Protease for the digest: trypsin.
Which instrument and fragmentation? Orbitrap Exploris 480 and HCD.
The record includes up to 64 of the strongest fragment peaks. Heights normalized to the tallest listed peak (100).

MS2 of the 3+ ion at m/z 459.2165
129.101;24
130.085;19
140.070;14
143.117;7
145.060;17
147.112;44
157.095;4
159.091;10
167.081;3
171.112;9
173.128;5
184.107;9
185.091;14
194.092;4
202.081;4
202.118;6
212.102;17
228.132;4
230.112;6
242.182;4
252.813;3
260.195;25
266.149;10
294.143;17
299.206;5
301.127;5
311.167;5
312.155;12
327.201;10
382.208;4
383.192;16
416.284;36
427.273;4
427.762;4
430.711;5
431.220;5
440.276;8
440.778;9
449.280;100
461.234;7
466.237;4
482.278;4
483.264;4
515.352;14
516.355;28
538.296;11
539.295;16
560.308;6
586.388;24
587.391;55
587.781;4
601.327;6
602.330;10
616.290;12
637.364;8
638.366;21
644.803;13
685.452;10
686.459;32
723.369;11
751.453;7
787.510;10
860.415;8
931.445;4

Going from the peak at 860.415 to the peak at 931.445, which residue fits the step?
Subtraction gives 71.030, which matches the residue mass of alanine (A) (71.037).

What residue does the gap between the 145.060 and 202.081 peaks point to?
The residue mass of glycine (G) is 57.021, which matches the gap of 57.021.

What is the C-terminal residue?
Lysine, written K.

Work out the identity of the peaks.
129.101: y1-H2O
130.085: y1-NH3
145.060: b2
147.112: y1
159.091: imm W
194.092: y3-NH3^2+
202.081: b3
301.127: int(GGW)
430.711: y7^2+
461.234: y4
466.237: y8^2+
560.308: y5
587.781: y10^2+
616.290: y11^2+
644.803: y12^2+
723.369: y6
860.415: y7
931.445: y8

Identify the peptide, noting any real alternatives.
SGGGWAHYVGQEK
Confidence: 99%

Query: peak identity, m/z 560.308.
The annotation at m/z 560.308 is y5, which stands for the last 5 residues (VGQEK), charge 1+.